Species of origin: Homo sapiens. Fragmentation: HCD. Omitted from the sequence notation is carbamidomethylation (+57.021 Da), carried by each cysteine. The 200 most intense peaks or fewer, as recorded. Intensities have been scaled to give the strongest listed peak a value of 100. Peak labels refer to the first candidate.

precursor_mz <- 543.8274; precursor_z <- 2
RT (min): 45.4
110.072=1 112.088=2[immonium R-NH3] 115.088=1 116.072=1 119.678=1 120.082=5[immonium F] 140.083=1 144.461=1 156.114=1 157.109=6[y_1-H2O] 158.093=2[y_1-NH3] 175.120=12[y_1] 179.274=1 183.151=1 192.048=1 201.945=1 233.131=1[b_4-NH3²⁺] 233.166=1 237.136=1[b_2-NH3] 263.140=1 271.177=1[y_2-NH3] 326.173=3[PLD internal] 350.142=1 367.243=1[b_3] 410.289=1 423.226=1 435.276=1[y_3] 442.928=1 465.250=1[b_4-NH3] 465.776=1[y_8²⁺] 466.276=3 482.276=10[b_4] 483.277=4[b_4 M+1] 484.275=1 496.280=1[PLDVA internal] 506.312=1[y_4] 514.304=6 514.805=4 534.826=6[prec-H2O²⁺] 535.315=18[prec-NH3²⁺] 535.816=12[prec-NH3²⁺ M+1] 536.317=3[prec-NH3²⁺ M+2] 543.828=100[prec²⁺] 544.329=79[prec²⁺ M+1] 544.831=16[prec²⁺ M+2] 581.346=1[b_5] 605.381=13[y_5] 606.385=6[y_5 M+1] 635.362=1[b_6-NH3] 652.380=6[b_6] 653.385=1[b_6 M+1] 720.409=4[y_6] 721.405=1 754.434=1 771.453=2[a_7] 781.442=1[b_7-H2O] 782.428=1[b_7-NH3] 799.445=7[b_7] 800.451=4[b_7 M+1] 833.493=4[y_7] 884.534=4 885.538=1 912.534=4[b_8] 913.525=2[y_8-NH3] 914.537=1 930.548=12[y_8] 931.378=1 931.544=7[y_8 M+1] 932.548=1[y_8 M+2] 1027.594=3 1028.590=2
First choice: RPLDVAFLR
Assignment confidence: high, 99%
Modified residues: none
Formula: C50H83N15O12
Mass error: +5.2 ppm
Intensity explained: 91%
Backbone bonds with an ion: 8 of 8
From protein: Septin-1 (SEPTIN1, Q8WYJ6)
Location: 154-162
Precursor neutral mass: 1085.640 Da
Order not fixed by the main ion series: none